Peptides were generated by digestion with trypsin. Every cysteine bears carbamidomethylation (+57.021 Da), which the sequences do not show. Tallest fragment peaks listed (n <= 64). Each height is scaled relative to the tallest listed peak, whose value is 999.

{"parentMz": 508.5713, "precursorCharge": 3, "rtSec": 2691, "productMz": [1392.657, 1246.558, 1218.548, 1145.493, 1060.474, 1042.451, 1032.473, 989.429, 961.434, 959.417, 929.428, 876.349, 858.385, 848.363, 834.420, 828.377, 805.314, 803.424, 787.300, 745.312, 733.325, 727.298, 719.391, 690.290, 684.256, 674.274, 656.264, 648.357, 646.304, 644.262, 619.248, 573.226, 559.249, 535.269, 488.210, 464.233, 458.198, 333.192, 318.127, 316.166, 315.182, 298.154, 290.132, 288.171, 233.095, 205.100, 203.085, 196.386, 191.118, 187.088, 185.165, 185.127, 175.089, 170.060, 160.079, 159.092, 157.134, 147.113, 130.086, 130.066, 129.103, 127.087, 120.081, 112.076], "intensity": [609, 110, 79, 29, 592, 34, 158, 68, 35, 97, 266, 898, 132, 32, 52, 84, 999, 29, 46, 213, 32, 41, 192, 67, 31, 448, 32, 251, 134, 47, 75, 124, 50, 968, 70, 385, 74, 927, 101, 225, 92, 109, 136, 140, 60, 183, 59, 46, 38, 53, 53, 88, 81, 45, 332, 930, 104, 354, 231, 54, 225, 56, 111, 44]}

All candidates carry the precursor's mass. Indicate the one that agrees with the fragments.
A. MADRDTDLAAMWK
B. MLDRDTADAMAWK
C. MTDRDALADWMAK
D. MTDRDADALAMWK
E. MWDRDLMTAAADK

Answer: D
Tally of matched b and y ions: 12 for A, 5 for B, 9 for C, 16 for D and 3 for E.

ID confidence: 99%
Peak assignments:
147.113: y1
333.192: y2
464.233: y3
535.269: y4
648.357: y5
719.391: y6
834.420: y7
646.304: y11++
1392.657: y12
233.095: b2
619.248: b5
690.290: b6
805.314: b7
876.349: b8
989.429: b9
1060.474: b10
129.103: y1-H2O
130.086: y1-NH3
315.182: y2-H2O
316.166: y2-NH3
787.300: b7-H2O
205.100: a2
961.434: a9
1032.473: a10
157.134: internal-AL-CO
175.089: internal-AM-CO
185.127: internal-AL
203.085: internal-AM
290.132: internal-MW-CO
318.127: internal-MW
458.198: internal-DRDA
488.210: internal-TDRD
159.092: W immonium